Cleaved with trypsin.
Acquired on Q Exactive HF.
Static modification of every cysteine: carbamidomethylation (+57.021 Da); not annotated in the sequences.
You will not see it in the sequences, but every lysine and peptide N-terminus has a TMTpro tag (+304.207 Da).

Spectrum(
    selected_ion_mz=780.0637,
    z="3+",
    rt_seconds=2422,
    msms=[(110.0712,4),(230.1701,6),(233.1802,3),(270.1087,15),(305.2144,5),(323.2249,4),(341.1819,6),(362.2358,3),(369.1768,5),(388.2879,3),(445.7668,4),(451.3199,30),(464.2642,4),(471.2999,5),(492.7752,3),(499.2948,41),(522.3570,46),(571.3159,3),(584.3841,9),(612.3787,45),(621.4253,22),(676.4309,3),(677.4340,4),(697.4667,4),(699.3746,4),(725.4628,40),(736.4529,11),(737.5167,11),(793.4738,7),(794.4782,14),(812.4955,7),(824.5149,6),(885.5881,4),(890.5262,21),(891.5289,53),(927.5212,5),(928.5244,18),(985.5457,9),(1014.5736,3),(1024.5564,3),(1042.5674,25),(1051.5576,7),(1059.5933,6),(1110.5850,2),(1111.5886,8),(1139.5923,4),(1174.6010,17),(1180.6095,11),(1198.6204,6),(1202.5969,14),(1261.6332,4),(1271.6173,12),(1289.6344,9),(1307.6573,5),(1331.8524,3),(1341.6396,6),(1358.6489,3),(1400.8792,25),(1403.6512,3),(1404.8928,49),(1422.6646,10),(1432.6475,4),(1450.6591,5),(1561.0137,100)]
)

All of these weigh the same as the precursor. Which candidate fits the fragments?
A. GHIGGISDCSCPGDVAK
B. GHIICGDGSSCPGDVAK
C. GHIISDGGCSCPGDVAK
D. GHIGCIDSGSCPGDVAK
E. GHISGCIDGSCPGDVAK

C, GHIISDGGCSCPGDVAK. In terms of matched b and y ions, the counts are 10 for A, 11 for B, 15 for C, 10 for D and 10 for E.

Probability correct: 0.99
Assigned peaks: 110.0712 -> immonium H, 270.1087 -> internal-PGD, 305.2144 -> intact tag, 362.2358 -> b1, 369.1768 -> internal-PGDV, 445.7668 -> y6 2+, 451.3199 -> y1, 464.2642 -> b6 2+, 471.2999 -> a2, 492.7752 -> b7 2+, 499.2948 -> b2, 522.3570 -> y2, 584.3841 -> a3, 612.3787 -> b3, 621.4253 -> y3, 697.4667 -> a4, 725.4628 -> b4, 736.4529 -> y4, 793.4738 -> y5, 794.4782 -> b5-H2O, 812.4955 -> b5, 890.5262 -> y6, 927.5212 -> b6